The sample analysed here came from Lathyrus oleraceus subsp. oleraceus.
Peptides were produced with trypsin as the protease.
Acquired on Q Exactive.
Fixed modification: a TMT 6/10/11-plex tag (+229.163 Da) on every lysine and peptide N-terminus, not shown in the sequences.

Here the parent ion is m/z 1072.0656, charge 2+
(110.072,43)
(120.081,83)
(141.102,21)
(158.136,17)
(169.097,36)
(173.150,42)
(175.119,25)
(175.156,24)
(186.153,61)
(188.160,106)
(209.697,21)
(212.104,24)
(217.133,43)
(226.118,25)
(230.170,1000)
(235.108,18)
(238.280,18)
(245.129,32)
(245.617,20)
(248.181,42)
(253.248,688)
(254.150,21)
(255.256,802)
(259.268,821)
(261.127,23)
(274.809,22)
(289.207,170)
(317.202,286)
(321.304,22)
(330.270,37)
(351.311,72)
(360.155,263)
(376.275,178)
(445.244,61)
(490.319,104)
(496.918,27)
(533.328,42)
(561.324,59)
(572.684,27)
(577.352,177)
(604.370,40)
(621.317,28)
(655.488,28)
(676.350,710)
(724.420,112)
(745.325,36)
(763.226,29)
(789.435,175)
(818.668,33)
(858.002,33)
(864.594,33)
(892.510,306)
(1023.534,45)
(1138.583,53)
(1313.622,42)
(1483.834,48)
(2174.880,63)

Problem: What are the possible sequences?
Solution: SPFN(+0.98)IFSNNPAFSNK
Match confidence: 99%

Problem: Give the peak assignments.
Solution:
y1 +K 376.275
y2 +N 490.319
y3 +S 577.352
y4 +F 724.420
y6 +PA 892.510
b1 +S 317.202
b3 +PF 561.324
b4 +N(+0.98) 676.350
b5 +I 789.435
b7 +FS 1023.534
a1 289.207
a3 533.328
internal PFN(+0.98) 360.155
imm(F) 120.081
whole tag 230.170